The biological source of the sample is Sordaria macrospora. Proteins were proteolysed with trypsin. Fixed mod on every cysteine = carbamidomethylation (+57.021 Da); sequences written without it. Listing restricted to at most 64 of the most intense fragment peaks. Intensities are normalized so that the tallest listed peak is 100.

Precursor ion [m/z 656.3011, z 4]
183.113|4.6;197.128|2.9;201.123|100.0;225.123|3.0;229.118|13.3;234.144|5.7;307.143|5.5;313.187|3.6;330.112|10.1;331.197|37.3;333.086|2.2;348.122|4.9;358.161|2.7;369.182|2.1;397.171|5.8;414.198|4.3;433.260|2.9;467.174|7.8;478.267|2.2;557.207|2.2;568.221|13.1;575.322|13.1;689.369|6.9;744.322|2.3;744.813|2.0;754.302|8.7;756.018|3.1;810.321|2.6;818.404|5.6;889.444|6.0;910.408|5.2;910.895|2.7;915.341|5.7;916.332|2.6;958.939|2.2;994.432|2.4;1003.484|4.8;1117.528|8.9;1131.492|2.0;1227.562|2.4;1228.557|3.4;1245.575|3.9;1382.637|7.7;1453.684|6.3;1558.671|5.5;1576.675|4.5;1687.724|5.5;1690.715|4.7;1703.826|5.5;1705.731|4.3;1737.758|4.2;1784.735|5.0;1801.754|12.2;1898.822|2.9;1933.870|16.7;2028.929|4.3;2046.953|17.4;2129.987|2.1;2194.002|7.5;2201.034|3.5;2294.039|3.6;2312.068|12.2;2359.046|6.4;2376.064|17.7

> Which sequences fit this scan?
  DIEAM[Oxidation]IDDHIAHQNNAENPFPSK (prob. 0.99)

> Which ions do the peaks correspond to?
{"y2+ +SK": 234.144, "y3+ +P": 331.197, "y4+ +F": 478.267, "y5+ +P": 575.322, "y6+ +N": 689.369, "y7+ +E": 818.404, "y8+ +A": 889.444, "y9+ +N": 1003.484, "y10+ +N": 1117.528, "y11+ +Q": 1245.575, "y12+ +H": 1382.637, "y13+ +A": 1453.684, "y15+ +HI": 1703.826, "y18+ +IDD": 2046.953, "y19+ +M[Oxidation]": 2194.002, "b2+ +DI": 229.118, "b3+ +E": 358.161, "y3-H2O+": 313.187, "y11-H2O+": 1227.562, "y11-NH3+": 1228.557, "y17-NH3++": 958.939, "y18-H2O+": 2028.929, "y19-CH4SO+": 2129.987, "y20-CH4SO+": 2201.034, "y21-H2O+": 2376.064, "a2+": 201.123, "int. EAM[Oxidation]-H2O": 330.112, "int. EAM[Oxidation]": 348.122}